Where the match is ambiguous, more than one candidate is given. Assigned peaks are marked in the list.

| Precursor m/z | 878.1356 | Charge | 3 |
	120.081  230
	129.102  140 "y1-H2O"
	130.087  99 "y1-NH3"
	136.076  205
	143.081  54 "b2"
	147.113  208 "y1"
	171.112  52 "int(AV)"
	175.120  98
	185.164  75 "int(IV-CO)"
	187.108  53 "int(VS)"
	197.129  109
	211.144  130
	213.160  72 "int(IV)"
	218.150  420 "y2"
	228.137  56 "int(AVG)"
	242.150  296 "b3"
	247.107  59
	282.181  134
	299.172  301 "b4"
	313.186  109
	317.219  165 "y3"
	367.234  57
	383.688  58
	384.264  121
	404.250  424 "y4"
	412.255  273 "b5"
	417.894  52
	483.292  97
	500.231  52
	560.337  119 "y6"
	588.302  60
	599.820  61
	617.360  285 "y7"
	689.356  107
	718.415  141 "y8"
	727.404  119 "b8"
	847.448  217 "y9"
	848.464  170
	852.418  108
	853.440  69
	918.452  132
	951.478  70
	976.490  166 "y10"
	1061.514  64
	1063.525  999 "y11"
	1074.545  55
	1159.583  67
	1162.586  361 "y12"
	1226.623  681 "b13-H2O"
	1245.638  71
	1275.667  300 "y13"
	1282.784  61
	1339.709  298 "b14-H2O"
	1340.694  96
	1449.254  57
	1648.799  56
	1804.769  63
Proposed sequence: AAVGISEVTDSLTIIVSEETGGVSVAK [99%]
Mods: none | Share of listed intensity explained: 69% | Bond coverage: 17 of 26 | Protein: Cyclic di-AMP synthase CdaA (cdaA, Q45589) | Residues the ladder does not order: S6-V8, T9-I14, G22-V23

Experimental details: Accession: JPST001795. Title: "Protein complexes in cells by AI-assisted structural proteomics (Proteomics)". The sample originates from Bacillus subtilis subsp. subtilis str. 168. Experimental condition: strain: 168. The digest was prepared with trypsin. Instrument used: Q Exactive.